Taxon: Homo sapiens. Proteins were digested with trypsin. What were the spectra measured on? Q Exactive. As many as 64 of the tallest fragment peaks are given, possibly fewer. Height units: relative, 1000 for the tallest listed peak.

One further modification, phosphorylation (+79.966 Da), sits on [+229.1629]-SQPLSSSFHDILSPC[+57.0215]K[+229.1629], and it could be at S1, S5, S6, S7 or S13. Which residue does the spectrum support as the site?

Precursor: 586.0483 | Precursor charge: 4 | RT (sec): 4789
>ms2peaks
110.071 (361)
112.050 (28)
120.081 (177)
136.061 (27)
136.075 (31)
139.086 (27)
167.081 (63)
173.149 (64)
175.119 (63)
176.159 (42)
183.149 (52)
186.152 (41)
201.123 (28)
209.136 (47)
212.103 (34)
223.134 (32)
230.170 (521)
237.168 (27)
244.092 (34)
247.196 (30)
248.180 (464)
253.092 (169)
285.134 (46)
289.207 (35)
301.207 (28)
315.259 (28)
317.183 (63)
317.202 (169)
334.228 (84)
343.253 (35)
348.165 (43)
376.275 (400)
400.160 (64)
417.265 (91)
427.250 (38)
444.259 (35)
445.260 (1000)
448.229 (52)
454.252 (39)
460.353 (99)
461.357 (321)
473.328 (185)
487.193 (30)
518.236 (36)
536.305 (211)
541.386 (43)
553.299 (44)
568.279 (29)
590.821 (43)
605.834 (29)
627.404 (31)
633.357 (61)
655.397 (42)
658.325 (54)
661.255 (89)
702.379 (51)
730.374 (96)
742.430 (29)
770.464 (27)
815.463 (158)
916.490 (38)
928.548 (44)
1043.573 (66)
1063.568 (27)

The location is S13: [+229.1629]-SQPLSSSFHDILS[+79.9663]PC[+57.0215]K[+229.1629]. b10^2 at 658.325, b7 at 916.490 and b8 at 1063.568: consistent with S13, not with S7. There is a fit between b10^2 at 658.325, b7 at 916.490 and b8 at 1063.568 and S13, and none between b10^2 at 658.325, b7 at 916.490 and b8 at 1063.568 and S6. A fit to b10^2 at 658.325, b5 at 742.430 and b7 at 916.490 is obtained with S13 and not with S5.

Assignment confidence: 99%
Peaks accounted for: {"110.071": "H immonium", "120.081": "F immonium", "201.123": "int. LS", "230.170": "cleaved tag", "253.092": "int. HD", "285.134": "int. FH", "289.207": "a1", "317.183": "y3^2", "317.202": "b1", "376.275": "y1", "400.160": "int. FHD", "417.265": "a2", "427.250": "b2-18", "445.260": "b2", "487.193": "int. SFHD", "536.305": "y2", "590.821": "y8-98^2", "627.404": "a4", "633.357": "y3", "655.397": "b4", "658.325": "b10^2", "702.379": "y4-98", "742.430": "b5", "815.463": "y5-98", "916.490": "b7", "928.548": "y6-98", "1043.573": "y7-98", "1063.568": "b8"}